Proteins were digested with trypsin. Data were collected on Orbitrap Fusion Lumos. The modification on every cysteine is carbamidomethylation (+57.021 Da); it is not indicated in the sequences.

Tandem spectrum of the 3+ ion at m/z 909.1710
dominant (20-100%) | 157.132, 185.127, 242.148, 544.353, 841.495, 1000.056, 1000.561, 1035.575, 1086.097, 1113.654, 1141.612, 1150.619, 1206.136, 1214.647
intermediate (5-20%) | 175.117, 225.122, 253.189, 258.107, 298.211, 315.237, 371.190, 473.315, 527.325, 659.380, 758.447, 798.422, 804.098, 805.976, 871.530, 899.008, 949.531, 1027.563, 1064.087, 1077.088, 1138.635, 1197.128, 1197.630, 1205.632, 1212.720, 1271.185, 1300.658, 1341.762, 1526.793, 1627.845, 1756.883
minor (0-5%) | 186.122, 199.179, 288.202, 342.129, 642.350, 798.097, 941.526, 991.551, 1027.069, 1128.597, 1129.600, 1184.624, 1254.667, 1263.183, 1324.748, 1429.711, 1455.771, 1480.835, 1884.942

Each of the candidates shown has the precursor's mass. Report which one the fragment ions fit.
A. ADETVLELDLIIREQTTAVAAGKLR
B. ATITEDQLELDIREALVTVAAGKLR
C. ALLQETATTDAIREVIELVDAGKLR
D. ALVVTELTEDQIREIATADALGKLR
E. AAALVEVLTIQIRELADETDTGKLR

Answer C: ALLQETATTDAIREVIELVDAGKLR. Compare the matched b and y ions: 4 for A, 5 for B, 22 for C, 6 for D and 5 for E.

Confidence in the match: 0.99
Peak annotations: y1 +R (175.12), y2 +L (288.20), y4 +GK (473.32), y5 +A (544.35), y6 +D (659.38), y7 +V (758.45), y8 +L (871.53), y10 +IE (1113.65), y11 +V (1212.72), y12 +E (1341.76), y14^2 +IR (805.98), y15^2 +A (841.50), y16^2 +D (899.01), y17^2 +T (949.53), y18^2 +T (1000.06), y19^2 +A (1035.58), y20^2 +T (1086.10), y21^2 +E (1150.62), y22^2 +Q (1214.65), y23^2 +L (1271.19), b2 +AL (185.13), b3 +L (298.21), y5-NH3 (527.33), y6-NH3 (642.35), y12-NH3 (1324.75), y13-NH3 (1480.84), y18-NH3^2 (991.55), y19-NH3^2 (1027.07), y20-H2O^2 (1077.09), y21-H2O^2 (1141.61), y22-H2O^2 (1205.63), y22-NH3^2 (1206.14), a2 (157.13), GK internal (186.12), LQ internal (242.15), QE internal (258.11), LQE internal (371.19), y18^2 13C (1000.56), y19-NH3^2 13C (1027.56)